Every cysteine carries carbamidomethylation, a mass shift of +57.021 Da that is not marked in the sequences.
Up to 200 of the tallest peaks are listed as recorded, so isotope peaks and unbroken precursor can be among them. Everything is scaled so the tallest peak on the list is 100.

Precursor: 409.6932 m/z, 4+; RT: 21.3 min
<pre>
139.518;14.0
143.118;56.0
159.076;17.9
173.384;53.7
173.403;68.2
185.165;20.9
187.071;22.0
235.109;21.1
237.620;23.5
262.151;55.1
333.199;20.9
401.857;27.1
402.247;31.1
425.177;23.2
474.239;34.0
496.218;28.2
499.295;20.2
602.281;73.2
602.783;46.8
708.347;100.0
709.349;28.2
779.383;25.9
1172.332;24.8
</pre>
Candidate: FDAVATDHAPHPDSR 0.90
Calculated monoisotopic mass: 1634.7437 Da; Bonds covered: 5 of 14; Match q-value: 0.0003; Source protein: Dihydroorotase (pyrC, A0A0D8FVS4); Species: Ferrimicrobium acidiphilum; Observed mass: 1634.744 Da; Termini: one end was not made by the enzyme; Order not shown by the fragments: F1-V4, A5-H8, P10-H11, P12-D13, S14-R15
Labelled peaks: 708.347 [y6], 602.281 [y11^2+], 262.151 [y2], 602.783 [y11^2+ isotope], 709.349 [y6 isotope], 401.857 [y11^3+], 779.383 [y7], 237.620 [y4^2+], 425.177 [int(ATDH)], 187.071 [int(DA)], 235.109 [a2], 159.076 [int(DA-28)]

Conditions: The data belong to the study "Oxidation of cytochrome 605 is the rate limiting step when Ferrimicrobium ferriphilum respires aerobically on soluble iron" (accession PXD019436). The sample comes from Ferrimicrobium acidiphilum DSM 19497. The peptides result from digestion with trypsin. Fragmentation: HCD; instrument: Orbitrap Fusion.